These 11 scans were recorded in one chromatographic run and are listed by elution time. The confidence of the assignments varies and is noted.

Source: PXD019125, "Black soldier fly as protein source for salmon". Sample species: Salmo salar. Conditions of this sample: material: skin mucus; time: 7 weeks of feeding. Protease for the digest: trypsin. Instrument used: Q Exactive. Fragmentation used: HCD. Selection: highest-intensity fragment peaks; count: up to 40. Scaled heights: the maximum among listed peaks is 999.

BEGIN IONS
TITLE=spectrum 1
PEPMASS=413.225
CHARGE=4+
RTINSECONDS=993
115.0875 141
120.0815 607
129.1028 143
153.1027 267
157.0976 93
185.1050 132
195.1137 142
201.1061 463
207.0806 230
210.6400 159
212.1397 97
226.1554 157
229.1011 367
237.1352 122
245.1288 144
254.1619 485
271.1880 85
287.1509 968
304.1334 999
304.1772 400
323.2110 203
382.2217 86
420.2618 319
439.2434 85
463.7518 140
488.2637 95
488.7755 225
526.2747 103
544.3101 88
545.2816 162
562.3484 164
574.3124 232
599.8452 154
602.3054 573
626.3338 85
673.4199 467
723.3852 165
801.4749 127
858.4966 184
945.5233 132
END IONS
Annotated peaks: y2 +MG at 207.0806 | y3 +P at 304.1334 | y6 +PPK at 626.3338 | y7 +P at 723.3852 | y9 2+ +PR at 488.7755 | b2 +FR at 304.1772 | b4 +PS at 488.2637 | b5 +G at 545.2816 | b6 +G at 602.3054 | b9 2+ +APR at 463.7518 | b2-NH3 at 287.1509 | a6 at 574.3124 | int(PP) at 195.1137 | int(PM-CO) at 201.1061 | int(PK) at 226.1554 | int(PM) at 229.1011 | int(RP) at 254.1619 | int(PPK) at 323.2110 | int(GAPR) at 382.2217 | int(PPPK) at 420.2618 | int(PRPPPK) at 673.4199 | imm. F at 120.0815
Proposed peptides:
  FRPSGGAPRPPPKPMG via the M+1 peak (0.99)
Molecular formula: C74H117N23O18S; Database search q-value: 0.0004

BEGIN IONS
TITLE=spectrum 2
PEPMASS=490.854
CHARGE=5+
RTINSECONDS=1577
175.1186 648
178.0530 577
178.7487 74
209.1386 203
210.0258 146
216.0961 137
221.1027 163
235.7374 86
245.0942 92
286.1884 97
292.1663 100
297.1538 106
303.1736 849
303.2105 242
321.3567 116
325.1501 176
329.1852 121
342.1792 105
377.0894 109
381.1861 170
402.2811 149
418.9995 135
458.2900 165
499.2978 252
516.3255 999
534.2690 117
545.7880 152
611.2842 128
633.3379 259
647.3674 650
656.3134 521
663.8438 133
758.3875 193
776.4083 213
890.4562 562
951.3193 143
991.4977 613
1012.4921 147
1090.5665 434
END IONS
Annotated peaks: y1 +R at 175.1186 | y2 +K at 303.2105 | y3 +V at 402.2811 | y4 +N at 516.3255 | y5 +M at 647.3674 | y6 +E at 776.4083 | y7 +N at 890.4562 | y8 +T at 991.4977 | y9 +V at 1090.5665 | y9 2+ at 545.7880 | y11 2+ +HV at 663.8438 | b2 +YK at 292.1663 | b5 +QGG at 534.2690 | b6 +V at 633.3379 | y2-NH3 at 286.1884 | y4-NH3 at 499.2978 | y6-H2O at 758.3875 | int(TN) at 216.0961 | int(QGGV) at 342.1792
Proposed peptides:
  YKQGGVASGFQHVVTNEMNVKR via the M+1 peak (0.99)
Molecular formula: C106H169N33O32S; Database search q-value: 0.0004

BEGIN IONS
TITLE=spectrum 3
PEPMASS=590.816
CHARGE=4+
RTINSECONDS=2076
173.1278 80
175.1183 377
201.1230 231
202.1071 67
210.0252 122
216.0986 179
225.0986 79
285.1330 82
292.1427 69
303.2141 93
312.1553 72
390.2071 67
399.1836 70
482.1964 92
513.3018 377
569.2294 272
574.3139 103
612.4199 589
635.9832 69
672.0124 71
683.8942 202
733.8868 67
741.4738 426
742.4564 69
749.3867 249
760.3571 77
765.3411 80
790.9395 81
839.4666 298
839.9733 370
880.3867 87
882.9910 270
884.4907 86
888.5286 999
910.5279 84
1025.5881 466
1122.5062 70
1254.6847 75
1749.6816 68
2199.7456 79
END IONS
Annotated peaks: y1 +R at 175.1183 | y2 +K at 303.2141 | y5 +PLV at 612.4199 | y7 +FE at 888.5286 | y8 +H at 1025.5881 | y8 2+ at 513.3018 | y11 2+ +LEV at 683.8942 | y13 2+ +VD at 790.9395 | y14 2+ +P at 839.4666 | y15 2+ +S at 882.9910 | y19 3+ at 749.3867 | b2 +IS at 201.1230 | b3-NH3 at 312.1553 | a2 at 173.1278 | int(SQ) at 216.0986 | int(HS) at 225.0986 | int(HF) at 285.1330 | int(SPVD) at 399.1836 | int(SQEH) at 482.1964 | y14 2+ M+1 at 839.9733
Proposed peptides:
  ISQEHSPVDLEVHFEPLVKR via the M+1 peak (0.98)
Molecular formula: C106H167N29O32; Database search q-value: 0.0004

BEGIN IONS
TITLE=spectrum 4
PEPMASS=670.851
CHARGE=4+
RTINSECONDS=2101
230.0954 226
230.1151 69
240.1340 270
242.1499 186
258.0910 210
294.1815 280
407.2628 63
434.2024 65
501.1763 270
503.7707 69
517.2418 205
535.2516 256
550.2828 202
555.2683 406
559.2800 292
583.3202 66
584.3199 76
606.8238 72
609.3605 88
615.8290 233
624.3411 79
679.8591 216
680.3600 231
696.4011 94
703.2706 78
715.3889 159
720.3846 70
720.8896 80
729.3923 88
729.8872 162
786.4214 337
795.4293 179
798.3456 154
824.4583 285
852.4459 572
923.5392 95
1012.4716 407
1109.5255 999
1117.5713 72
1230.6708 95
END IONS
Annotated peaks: y2 +FK at 294.1815 | y3 +L at 407.2628 | y5 +TT at 609.3605 | y7 +GE at 795.4293 | y8 +G at 852.4459 | y9 +C(cam) at 1012.4716 | y10 +P at 1109.5255 | y10 2+ at 555.2683 | b4 at 535.2516 | b9 at 1117.5713 | b9 2+ at 559.2800 | b10 2+ +I at 615.8290 | b11 2+ +Q at 679.8591 | b12 2+ +V at 729.3923 | y6-H2O at 720.3846 | b2-H2O at 240.1340 | b4-H2O at 517.2418 | b9-H2O 2+ at 550.2828 | b10-H2O 2+ at 606.8238 | b12-NH3 2+ at 720.8896 | int(PC(cam)-CO) at 230.0954 | int(QT) at 230.1151 | int(QI) at 242.1499 | int(PC(cam)) at 258.0910 | int(PC(cam)GGE) at 501.1763 | int(PKQTQ) at 583.3202 | int(PKQTQI) at 696.4011 | int(PKQTQ) M+1 at 584.3199 | b11 2+ M+1 at 680.3600 | b12 2+ M+1 at 729.8872
Proposed peptides:
  EKNYPKQTQIQVLPC(cam)GGETTLFK via the M+1 peak (0.99)
Molecular formula: C119H191N31O37S; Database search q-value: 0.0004

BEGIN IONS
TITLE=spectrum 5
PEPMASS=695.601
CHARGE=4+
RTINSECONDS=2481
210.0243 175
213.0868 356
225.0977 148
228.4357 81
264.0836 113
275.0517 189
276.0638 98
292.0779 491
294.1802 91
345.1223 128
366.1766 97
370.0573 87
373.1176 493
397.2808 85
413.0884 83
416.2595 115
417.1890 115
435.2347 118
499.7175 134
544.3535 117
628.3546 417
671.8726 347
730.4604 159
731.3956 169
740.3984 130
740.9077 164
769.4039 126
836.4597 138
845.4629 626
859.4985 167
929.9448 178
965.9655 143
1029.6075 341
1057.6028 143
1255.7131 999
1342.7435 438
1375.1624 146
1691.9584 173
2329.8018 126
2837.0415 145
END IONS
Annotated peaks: y4 at 416.2595 | y5 +K at 544.3535 | y7 +SV at 730.4604 | y8 +E at 859.4985 | y10 +GL at 1029.6075 | y12 +PE at 1255.7131 | y12 2+ at 628.3546 | y13 +S at 1342.7435 | y13 2+ at 671.8726 | y14 2+ +H at 740.3984 | y16 2+ +PL at 845.4629 | y20 2+ at 1057.6028 | b2 +MC(cam) at 292.0779 | y14-H2O 2+ at 731.3956 | y16-H2O 2+ at 836.4597 | a2 at 264.0836 | int(PD) at 213.0868 | int(HS) at 225.0977 | int(DC(cam)) at 276.0638 | int(C(cam)PD) at 373.1176 | int(PLHS) at 435.2347
Proposed peptides:
  MC(cam)PDC(cam)PTLLPLHSPEGLESVKAGLR via the M+2 peak (0.90)
Molecular formula: C119H197N33O37S3; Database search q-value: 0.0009

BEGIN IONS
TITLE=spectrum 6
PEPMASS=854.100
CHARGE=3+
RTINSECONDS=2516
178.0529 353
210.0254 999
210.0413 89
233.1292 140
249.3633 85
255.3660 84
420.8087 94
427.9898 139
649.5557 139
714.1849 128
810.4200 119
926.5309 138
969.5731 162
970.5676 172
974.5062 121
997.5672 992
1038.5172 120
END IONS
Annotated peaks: y6 at 810.4200 | b8 at 926.5309 | b9 +A at 997.5672 | a9 at 969.5731
Proposed peptides:
  LEELRTLAAPYAEEYKEQMFK via the M+1 peak (0.60)

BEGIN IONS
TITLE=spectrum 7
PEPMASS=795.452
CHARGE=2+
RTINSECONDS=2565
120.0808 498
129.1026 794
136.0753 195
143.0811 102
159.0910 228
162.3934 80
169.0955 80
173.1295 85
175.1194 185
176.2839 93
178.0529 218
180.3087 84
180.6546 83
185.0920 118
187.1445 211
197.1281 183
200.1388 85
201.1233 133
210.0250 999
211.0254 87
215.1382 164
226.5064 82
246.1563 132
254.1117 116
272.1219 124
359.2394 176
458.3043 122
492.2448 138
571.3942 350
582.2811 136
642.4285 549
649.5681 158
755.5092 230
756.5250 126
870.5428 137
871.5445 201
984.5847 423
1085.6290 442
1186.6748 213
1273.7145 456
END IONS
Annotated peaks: y1 +R at 175.1194 | y2 +A at 246.1563 | y3 +I at 359.2394 | y4 +V at 458.3043 | y5 +L at 571.3942 | y6 +A at 642.4285 | y7 +L at 755.5092 | y8 +D at 870.5428 | y9 +N at 984.5847 | y10 +T at 1085.6290 | y11 +T at 1186.6748 | y12 +S at 1273.7145 | b2 +IT at 215.1382 | b2-H2O at 197.1281 | a2 at 187.1445 | y8 M+1 at 871.5445
Proposed peptides:
  ITTSTTNDLALVIAR via the M+1 peak (0.99)
Molecular formula: C68H121N19O24; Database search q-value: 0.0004

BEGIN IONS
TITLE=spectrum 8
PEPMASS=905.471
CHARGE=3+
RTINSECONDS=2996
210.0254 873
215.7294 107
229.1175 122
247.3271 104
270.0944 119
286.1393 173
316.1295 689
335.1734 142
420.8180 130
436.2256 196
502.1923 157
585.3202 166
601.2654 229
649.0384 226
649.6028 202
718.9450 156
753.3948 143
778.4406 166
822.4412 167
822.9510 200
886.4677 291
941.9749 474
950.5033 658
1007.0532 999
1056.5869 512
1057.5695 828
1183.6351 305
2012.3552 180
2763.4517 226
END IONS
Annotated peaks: y3 +GMK at 335.1734 | y4 +T at 436.2256 | y11 at 1057.5695 | y16 2+ at 778.4406 | y18 2+ +ES at 886.4677 | y19 2+ +Q at 950.5033 | y20 2+ +I at 1007.0532 | y21 2+ +V at 1056.5869 | b3 +VGE at 286.1393 | b5 +WE at 601.2654 | y19-NH3 2+ at 941.9749 | int(EV) at 229.1175 | int(EW) at 316.1295 | int(GEWE) at 502.1923
Proposed peptides:
  VGEWEVIQESGATLRPLSGPGLTGMK via the M+2 peak (0.90)
Molecular formula: C119H194N32O38S; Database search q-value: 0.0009

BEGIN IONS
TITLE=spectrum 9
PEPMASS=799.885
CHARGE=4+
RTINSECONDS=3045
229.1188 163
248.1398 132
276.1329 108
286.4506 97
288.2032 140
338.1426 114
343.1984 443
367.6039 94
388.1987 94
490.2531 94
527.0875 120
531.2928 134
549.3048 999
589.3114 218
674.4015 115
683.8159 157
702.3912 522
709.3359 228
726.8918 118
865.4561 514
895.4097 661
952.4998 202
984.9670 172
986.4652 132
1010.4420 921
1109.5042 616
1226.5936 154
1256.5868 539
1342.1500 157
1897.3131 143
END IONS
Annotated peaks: y16 2+ at 984.9670 | y23 4+ at 709.3359 | b5 at 589.3114 | b6 +L at 702.3912 | b7 +Y at 865.4561 | b10 +MTE at 1226.5936 | a6 at 674.4015
Proposed peptides:
  RGFEVLYMTEPIDEYC(cam)VQQLKEFDGK via the M+2 peak (0.60)

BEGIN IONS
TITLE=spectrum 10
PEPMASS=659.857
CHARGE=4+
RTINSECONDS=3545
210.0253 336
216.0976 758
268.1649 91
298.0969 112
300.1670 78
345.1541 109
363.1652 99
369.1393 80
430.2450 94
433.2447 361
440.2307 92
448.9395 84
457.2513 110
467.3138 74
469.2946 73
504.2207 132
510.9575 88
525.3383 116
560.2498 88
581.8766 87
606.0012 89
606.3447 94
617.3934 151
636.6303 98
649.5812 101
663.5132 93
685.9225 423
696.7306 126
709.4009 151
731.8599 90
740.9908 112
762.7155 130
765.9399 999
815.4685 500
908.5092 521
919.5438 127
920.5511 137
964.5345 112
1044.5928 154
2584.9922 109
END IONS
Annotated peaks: y4 at 457.2513 | y9 2+ at 525.3383 | y10 2+ +L at 581.8766 | y11 2+ +A at 617.3934 | y12 2+ +H at 685.9225 | y13 2+ +C(cam) at 765.9399 | y13 3+ at 510.9575 | y14 2+ +V at 815.4685 | y15 2+ +W at 908.5092 | y15 3+ at 606.0012 | b2 +TN at 216.0976 | b3 +F at 363.1652 | y4-NH3 at 440.2307 | y6-NH3 at 709.4009 | y8-NH3 at 919.5438 | b3-H2O at 345.1541 | int(C(cam)H) at 298.0969 | y8-NH3 M+1 at 920.5511
Proposed peptides:
  TNFWGTLWVC(cam)HALLPLLRPNAR via the M+1 peak (0.70)
  TNFWGTLWVC(cam)HALIPLLRPNAR via the M+1 peak (0.20)

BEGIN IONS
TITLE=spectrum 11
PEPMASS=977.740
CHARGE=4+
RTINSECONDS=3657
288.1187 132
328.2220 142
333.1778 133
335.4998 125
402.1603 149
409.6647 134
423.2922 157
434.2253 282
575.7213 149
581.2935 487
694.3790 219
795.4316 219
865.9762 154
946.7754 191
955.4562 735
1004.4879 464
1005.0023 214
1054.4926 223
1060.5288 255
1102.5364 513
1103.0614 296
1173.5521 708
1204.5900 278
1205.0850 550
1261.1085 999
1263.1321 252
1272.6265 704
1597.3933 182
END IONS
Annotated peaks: y3 +EGK at 333.1778 | y4 +T at 434.2253 | y5 +F at 581.2935 | y6 +L at 694.3790 | y7 +T at 795.4316 | y8 +C(cam) at 955.4562 | y9 +F at 1102.5364 | y10 +A at 1173.5521 | y11 +V at 1272.6265 | b3 +LIT at 328.2220 | b18 2+ at 1060.5288 | b22 2+ at 1261.1085 | b4-H2O at 423.2922 | int(SEA) at 288.1187 | int(TADN) at 402.1603
Proposed peptides:
  LITLEDEMTKYRPESEAITADNIVAFC(cam)TLFTEGK via the M+2 peak (0.90)
Molecular formula: C172H273N41O58S2; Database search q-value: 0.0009